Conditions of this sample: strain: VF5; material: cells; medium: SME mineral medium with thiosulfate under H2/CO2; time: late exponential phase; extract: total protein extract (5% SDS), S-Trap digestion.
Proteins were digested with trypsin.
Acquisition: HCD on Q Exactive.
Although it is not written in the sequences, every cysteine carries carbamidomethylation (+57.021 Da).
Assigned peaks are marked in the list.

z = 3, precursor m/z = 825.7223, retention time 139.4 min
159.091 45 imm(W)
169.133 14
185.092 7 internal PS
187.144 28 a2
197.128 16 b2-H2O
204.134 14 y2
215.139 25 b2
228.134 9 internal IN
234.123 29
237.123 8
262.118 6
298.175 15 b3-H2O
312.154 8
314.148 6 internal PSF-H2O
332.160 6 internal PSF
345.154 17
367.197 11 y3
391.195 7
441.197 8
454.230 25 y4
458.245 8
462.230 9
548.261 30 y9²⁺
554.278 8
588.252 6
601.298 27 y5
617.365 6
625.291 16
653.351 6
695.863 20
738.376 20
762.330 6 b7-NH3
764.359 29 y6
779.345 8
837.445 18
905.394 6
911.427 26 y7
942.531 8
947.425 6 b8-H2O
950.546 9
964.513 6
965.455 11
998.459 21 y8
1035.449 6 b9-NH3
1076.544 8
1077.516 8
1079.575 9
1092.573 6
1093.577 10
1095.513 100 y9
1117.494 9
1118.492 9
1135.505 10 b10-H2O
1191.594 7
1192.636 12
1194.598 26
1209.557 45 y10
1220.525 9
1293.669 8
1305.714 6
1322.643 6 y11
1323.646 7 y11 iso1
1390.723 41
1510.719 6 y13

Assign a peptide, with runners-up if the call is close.
ITTYADNWSTINPSFYFSYGK, near certain
Probable co-eluting peptide: NFPVDELVLYASER (2+, m/z 826.42): b2 262.118, y3 391.195, y4 462.230, y5 625.291, y6 738.376, y7 837.445, y9 1079.575, y10 1194.598, y11 1293.669, y12 1390.723